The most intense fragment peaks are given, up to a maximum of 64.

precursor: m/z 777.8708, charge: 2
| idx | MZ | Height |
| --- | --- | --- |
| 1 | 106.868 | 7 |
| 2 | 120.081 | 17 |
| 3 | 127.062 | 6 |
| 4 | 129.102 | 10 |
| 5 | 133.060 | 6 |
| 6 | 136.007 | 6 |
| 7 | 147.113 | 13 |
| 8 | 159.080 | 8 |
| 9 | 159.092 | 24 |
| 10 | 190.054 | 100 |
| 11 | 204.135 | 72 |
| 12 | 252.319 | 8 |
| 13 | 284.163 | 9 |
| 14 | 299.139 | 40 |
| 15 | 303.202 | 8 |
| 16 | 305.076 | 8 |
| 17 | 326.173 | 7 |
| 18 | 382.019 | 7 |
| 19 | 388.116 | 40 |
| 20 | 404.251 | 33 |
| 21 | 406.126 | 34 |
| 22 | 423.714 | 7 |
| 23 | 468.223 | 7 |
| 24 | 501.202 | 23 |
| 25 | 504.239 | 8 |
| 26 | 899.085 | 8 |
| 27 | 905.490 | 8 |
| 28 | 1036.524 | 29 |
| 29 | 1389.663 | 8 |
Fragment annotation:
y1	147.113
y2	204.135
y3	303.202
y4	404.251
y9	1036.524
b1	190.054
b2	305.076
b3	406.126
y1-H2O	129.102
b3-H2O	388.116
b4-H2O	501.202
F immonium	120.081
Suggested sequence: [Acetyl]-M[Oxidation]DTIDQFLETVGK
Probability: 99%
Molecular formula: C67H107N15O25S; Error: -0.8 ppm; Bonds covered: 8 of 12; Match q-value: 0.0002; From protein: Serine/threonine-protein phosphatase (Tb11.01.8740, Q380Z0); Order not fixed by the main ion series: D5-E9

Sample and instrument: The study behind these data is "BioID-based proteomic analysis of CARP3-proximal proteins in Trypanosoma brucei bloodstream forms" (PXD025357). The sample was obtained from Trypanosoma brucei. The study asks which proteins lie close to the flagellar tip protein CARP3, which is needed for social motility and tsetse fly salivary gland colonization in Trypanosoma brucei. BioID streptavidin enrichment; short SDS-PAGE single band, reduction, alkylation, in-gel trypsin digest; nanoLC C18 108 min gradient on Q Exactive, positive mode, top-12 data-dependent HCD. Recorded for this sample: material: cells; time: bloodstream form. The digest was prepared with trypsin. The data come from Q Exactive. The peak lists were processed by MaxQuant, which moves fragments of known charge to their 1+ m/z.